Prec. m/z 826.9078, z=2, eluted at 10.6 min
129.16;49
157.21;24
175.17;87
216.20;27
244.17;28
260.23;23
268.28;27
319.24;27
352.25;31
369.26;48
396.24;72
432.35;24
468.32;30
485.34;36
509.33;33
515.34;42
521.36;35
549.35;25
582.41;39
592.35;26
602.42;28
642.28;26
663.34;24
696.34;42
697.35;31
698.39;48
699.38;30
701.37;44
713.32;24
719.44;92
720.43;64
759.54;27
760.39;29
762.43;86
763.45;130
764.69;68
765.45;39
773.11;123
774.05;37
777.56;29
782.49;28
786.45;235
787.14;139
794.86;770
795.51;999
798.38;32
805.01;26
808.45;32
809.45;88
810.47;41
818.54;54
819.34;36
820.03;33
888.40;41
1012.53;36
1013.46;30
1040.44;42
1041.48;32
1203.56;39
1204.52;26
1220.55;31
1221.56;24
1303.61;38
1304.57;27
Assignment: RAGTPFAPGANPM(ox)HGR
Chance of being right: 0.90
Modifications: oxidation on M13
Molecular formula: C70H109N25O20S
Calculated mass: 1651.8001 Da
Mass error: +0.5 ppm
Share of listed intensity explained: 9%
Bonds covered: 4 of 15
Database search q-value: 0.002
Taxon: Escherichia coli
Residues the ladder does not order: R1-A2, G3-A7, P8-N11, P12-G15
Peak assignments: {"129.16": "a1", "157.21": "y1-18", "175.17": "y1", "268.28": "b3-17", "352.25": "y3-17", "602.42": "a6", "701.37": "b7", "713.32": "y14^2", "1012.53": "a11", "1040.44": "b11", "1041.48": "b11 isotope"}

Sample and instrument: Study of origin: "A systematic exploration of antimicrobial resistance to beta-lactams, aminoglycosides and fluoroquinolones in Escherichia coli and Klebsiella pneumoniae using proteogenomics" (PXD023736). Material from Escherichia coli was analysed. Sample details: material: cell pellet; medium: Mueller-Hinton II broth; time: overnight culture. enzyme=trypsin. Spectra from Orbitrap Fusion Lumos, fragmentation method HCD. Fragments were measured at unit resolution, so match them within 0.5 m/z.